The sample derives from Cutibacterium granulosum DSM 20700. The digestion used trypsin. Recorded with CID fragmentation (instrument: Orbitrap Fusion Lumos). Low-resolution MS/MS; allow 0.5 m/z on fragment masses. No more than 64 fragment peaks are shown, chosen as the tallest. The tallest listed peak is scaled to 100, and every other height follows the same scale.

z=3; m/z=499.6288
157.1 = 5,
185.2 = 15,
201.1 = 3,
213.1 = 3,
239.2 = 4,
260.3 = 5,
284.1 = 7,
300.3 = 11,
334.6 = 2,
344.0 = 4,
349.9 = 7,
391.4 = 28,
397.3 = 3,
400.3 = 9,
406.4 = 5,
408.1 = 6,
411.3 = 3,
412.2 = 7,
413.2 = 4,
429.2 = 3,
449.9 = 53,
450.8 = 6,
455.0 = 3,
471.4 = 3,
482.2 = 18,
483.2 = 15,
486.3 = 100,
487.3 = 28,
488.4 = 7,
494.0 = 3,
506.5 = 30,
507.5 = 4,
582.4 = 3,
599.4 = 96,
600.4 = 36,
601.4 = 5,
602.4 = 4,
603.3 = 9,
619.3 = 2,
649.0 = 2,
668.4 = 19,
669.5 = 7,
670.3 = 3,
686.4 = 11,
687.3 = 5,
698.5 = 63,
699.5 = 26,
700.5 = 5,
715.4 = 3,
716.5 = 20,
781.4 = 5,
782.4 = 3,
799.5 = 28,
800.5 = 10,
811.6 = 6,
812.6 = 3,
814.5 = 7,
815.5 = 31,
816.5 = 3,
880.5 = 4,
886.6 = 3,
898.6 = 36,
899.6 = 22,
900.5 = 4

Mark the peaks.
486.3 -> y4; 599.4 -> y5 or b7; 698.5 -> y6; 449.9 -> y8 2+ or b10 2+; 898.6 -> y8; 506.5 -> b11 2+; 391.4 -> b9-H2O 2+; 487.3 -> y4 13C; 799.5 -> b9; 699.5 -> y6 13C; 899.6 -> y8 13C; 668.4 -> b8-H2O; 482.2 -> b6-H2O; 300.3 -> b7 2+ or y5 2+; 686.4 -> b8; 800.5 -> b9 13C; 400.3 -> b9 2+; 669.5 -> b8-H2O 13C; 811.6 -> y7; 406.4 -> y7 2+; 687.3 -> b8 13C; 781.4 -> b9-H2O; 260.3 -> y2; 782.4 -> b9-H2O 13C; 812.6 -> y7 13C; 429.2 -> b5; 411.3 -> b5-H2O

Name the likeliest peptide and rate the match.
{"TGAAQAVSLVLPELK": "very strong"}

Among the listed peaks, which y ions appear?
y2, y4, y6, y7 and y8.

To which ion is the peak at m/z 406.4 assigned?
At m/z 406.4: y7 2+, corresponding to the last 7 residues (LVLPELK), charge 2+.